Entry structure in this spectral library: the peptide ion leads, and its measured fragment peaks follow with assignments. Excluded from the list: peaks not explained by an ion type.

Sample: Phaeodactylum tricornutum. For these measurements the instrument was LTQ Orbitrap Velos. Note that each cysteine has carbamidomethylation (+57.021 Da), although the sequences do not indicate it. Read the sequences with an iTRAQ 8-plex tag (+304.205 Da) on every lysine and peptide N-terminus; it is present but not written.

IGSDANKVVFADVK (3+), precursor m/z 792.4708
	(305.214 15) (cleaved tag)
	(390.299 16) (a1)
	(418.293 78) (b1)
	(451.314 58) (y1)
	(475.313 15) (b2)
	(550.382 91) (y2)
	(647.878 71) (b7++)
	(665.411 27) (y3)
	(677.374 40) (b4)
	(697.413 85) (b8++)
	(736.447 39) (y4)
	(746.947 100) (b9++)
	(786.803 22) (p-NH3+++)
	(820.487 27) (b10++)
	(850.011 26) (y10++)
	(856.000 19) (b11++)
	(862.452 17) (b6)
	(883.516 88) (y5)
	(913.510 70) (b12++)
	(979.561 83) (y13++)
	(982.586 58) (y6)
	(1081.648 24) (y7)
Certainty: 99%

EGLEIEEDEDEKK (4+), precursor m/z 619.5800
	(102.054 18) (immonium E)
	(215.139 7) (int. LE-CO)
	(243.133 7) (int. LE)
	(245.076 5) (int. ED)
	(305.213 4) (cleaved tag)
	(434.253 13) (b1)
	(442.311 14) (y2++)
	(451.315 23) (y1)
	(491.274 30) (b2)
	(497.828 5) (y3-H2O++)
	(506.832 16) (y3++)
	(564.344 17) (y4++)
	(576.364 5) (a3)
	(581.649 5) (y9+++)
	(604.358 35) (b3)
	(628.867 15) (y5++)
	(677.379 5) (y6-H2O++)
	(686.380 46) (y6++)
	(705.406 5) (a4)
	(733.401 100) (b4)
	(741.895 15) (y7-H2O++)
	(750.901 48) (y7++)
	(806.418 16) (y8-H2O++)
	(815.422 55) (y8++)
	(846.484 22) (b5)
	(871.962 21) (y9++)
	(927.476 6) (y10-H2O++)
	(936.485 7) (y10++)
	(975.525 14) (b6)
	(1104.567 4) (b7)
Certainty: 99%

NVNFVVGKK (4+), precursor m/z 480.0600
	(157.097 7) (int. VG)
	(214.119 4) (int. VN)
	(305.215 8) (cleaved tag)
	(419.253 34) (b1)
	(442.310 16) (y2++)
	(451.314 27) (y1)
	(470.820 49) (y3++)
	(490.328 6) (a2)
	(518.320 21) (b2)
	(520.355 100) (y4++)
	(569.889 31) (y5++)
	(632.364 48) (b3)
	(643.424 15) (y6++)
	(700.448 5) (y7++)
	(751.437 6) (a4)
	(779.432 31) (b4)
	(861.474 3) (b5-NH3)
	(878.498 10) (b5)
Certainty: 90%

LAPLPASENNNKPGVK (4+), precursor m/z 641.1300
	(141.102 9) (int. AP-CO)
	(169.097 6) (int. AP)
	(305.215 6) (cleaved tag)
	(352.732 13) (y4++)
	(418.295 21) (b1)
	(451.315 32) (y1)
	(489.332 100) (b2)
	(568.879 11) (y5++)
	(586.388 6) (b3)
	(607.410 7) (y3)
	(621.689 40) (y12+++)
	(625.904 6) (y6++)
	(671.472 13) (a4)
	(682.923 9) (y7++)
	(699.469 90) (b4)
	(704.459 73) (y4)
	(739.949 15) (y8++)
	(795.959 5) (y9-NH3++)
	(847.988 21) (y10++)
	(867.560 6) (b6)
	(874.495 5) (y11-H2O++)
	(874.992 9) (y11-NH3++)
	(883.502 15) (y11++)
	(923.017 8) (y12-H2O++)
	(923.520 15) (y12-NH3++)
	(929.532 6) (b12++)
	(930.019 5) (b12++ 13C)
	(932.029 68) (y12++)
Certainty: 99%